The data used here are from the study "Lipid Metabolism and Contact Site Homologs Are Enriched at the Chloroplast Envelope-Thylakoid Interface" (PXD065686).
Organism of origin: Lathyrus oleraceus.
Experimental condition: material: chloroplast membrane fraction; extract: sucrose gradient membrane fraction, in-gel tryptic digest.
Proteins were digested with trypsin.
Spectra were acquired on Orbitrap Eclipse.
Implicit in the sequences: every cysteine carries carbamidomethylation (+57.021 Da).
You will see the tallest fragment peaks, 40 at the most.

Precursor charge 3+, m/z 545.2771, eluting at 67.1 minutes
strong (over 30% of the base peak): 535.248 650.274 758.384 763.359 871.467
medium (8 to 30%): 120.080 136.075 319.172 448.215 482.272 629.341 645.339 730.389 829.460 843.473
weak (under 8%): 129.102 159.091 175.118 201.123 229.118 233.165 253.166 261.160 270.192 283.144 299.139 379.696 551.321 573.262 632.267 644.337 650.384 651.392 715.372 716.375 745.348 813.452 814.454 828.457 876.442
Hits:
- LRPDFEILDSESGR (confidence 99%)
Mods: none | Elemental formula: C70H112N20O25 | Calculated mass: 1632.8107 Da | Intensity explained: 81% | Precursor neutral mass: 1632.809 Da
Fragment matches: {"imm F": 120.080, "y1": 175.118, "int LD-CO": 201.123, "int LD": 229.118, "b2-NH3": 253.166, "b2": 270.192, "y3": 319.172, "b6(2+)": 379.696, "y4": 448.215, "b4": 482.272, "y5": 535.248, "b5": 629.341, "y6-H2O": 632.267, "y6": 650.274, "int PDFEIL": 715.372, "a6": 730.389, "y7-H2O": 745.348, "b6": 758.384, "y7": 763.359, "a7": 843.473, "b7": 871.467, "y8": 876.442}